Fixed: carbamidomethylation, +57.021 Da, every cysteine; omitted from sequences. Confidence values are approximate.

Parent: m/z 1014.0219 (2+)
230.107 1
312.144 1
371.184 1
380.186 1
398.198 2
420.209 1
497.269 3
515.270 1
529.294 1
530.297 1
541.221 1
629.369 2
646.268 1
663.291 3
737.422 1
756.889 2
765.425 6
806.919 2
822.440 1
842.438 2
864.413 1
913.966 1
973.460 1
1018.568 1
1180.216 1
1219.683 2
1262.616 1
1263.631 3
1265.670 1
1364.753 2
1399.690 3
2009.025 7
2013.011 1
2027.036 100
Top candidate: SVGTAVLHGTIQTVNEDTGK
How sure: 0.90
Close rivals: nothing close
PTMs: none
Formula: C85H143N25O32
Monoisotopic mass: 2026.0331 Da
Bonds covered: 7 of 19
Source protein: Nuclear pore membrane glycoprotein 210-like (Nup210l, Q9D2F7)
Position in protein: 1132-1151
Precursor neutral mass: 2026.029 Da
Stretches of unproven order: S1-V6, T10-T13, N15-E16, D17-K20
Peak labels:
b5-H2O	398.198
y4	420.209
b6-H2O	497.269
y6-NH3	646.268
y6	663.291
y14^2+	756.889
b8	765.425
b9	822.440
y9-H2O	973.460
b11-H2O	1018.568
y12	1262.616
b13	1265.670
b14	1364.753
y13	1399.690
parent	2027.036

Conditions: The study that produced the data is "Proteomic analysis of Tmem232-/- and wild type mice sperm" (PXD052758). This one is from Mus musculus. Sample details: material: sperm from caudal epididymis; time: 8 weeks old; multiplexed genotypes: Tmem232 knockout and wild type. Protease used: trypsin. MS used: timsTOF Pro. Fragments with a clear isotope pattern were recalculated as singly charged ions.